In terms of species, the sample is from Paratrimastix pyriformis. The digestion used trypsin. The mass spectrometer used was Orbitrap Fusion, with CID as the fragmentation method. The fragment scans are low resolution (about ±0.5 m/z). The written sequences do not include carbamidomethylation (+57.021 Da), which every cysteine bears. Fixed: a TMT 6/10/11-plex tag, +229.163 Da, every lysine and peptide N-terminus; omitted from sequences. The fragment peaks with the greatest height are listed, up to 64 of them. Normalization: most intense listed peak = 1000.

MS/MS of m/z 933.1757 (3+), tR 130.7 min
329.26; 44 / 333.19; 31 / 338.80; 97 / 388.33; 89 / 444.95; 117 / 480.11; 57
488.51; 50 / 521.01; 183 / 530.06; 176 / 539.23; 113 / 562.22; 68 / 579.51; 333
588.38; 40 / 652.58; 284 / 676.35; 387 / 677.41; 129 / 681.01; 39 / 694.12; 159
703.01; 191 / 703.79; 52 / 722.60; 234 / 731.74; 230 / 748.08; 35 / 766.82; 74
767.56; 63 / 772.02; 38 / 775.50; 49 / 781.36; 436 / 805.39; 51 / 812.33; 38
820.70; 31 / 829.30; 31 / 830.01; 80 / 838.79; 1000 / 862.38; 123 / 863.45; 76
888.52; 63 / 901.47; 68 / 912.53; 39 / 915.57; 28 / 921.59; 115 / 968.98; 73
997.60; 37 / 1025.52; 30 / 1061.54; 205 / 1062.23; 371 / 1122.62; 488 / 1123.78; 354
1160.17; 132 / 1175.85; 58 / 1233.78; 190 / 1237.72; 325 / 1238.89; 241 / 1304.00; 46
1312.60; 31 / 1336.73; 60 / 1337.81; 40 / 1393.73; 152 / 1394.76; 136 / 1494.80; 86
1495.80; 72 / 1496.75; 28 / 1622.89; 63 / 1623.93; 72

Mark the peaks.
333.19 y3
480.11 y4
579.51 y5
676.35 y6
805.39 y7
862.38 y8
1025.52 y9
1122.62 y10
1237.72 y11
1336.73 y12
1393.73 y13
1494.80 y14
1622.89 y15
329.26 b1
775.50 b5
388.33 b5²⁺
888.52 b6
444.95 b6²⁺
488.51 b7²⁺
1175.85 b9
588.38 b9²⁺
652.58 b10²⁺
703.01 b11²⁺
731.74 b12²⁺
781.36 b13²⁺
838.79 b14²⁺
530.06 b8-H2O²⁺
694.12 b11-H2O²⁺
722.60 b12-H2O²⁺
772.02 b13-H2O²⁺
338.80 b4²⁺ or y6²⁺
539.23 b3 or b8²⁺
1061.54 y20²⁺ or b18²⁺
677.41 y6 isotope
863.45 y8 isotope
1123.78 y10 isotope
1238.89 y11 isotope
1337.81 y12 isotope
1394.76 y13 isotope
1495.80 y14 isotope
1623.93 y15 isotope

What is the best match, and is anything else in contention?
VPLHVLSTVQTGVDPYGEPVFGTR
Estimated probability: 99%

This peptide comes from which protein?
CUB domain-containing protein (PAPYR_7795, A0ABQ8UC56), residues 412 to 435 (shared; other genes: 1).

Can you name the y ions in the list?
y3, y4, y5, y6, y7, y8, y9, y10, y11, y12, y13, y14 and y15.

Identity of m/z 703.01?
The signal at m/z 703.01 is annotated b11²⁺: the first 11 residues (VPLHVLSTVQT), charge 2+.

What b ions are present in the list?
b1, b5, b6, b7, b9, b10, b11, b12, b13 and b14.